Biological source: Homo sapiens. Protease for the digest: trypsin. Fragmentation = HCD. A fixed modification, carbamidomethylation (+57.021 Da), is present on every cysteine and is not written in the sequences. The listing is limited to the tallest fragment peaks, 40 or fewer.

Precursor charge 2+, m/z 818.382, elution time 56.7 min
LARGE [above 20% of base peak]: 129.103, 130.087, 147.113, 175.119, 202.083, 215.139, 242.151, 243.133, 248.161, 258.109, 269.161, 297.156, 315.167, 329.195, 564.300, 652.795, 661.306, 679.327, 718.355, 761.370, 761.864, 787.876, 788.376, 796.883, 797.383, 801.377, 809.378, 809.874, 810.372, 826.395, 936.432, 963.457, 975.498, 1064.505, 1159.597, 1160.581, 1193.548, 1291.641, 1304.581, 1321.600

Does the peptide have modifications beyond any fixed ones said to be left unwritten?
Yes, record carbamylation on the N-terminus.

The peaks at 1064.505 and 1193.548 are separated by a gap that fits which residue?
The gap amounts to 129.043; the matching residue is glutamate (E) at residue mass 129.043.

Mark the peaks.
129.103 y1-H2O; 130.087 y1-NH3; 147.113 y1; 202.083 b2; 242.151 internal LQ; 248.161 y2; 258.109 internal QE; 297.156 b3-H2O; 315.167 b3; 564.300 y5; 652.795 y11-NH3^2+; 661.306 y11^2+; 679.327 y6; 761.370 y13^2+; 809.378 precursor-H2O^2+; 809.874 precursor-NH3^2+; 810.372 b7; 826.395 y7; 963.457 y8; 1064.505 y9; 1193.548 y10; 1304.581 y11-NH3; 1321.600 y11

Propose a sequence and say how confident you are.
[Carbamyl]-ASLQETHFDSTQTK
Probability correct: 0.99

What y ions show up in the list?
y1, y2, y5, y6, y7, y8, y9, y10, y11 and y13.

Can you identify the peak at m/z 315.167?
At m/z 315.167: b3, corresponding to the first 3 residues (ASL), charge 1+.

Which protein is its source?
UBX domain-containing protein 7 (UBXN7, O94888), residues 296 to 309.

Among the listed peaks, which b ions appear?
b2, b3 and b7.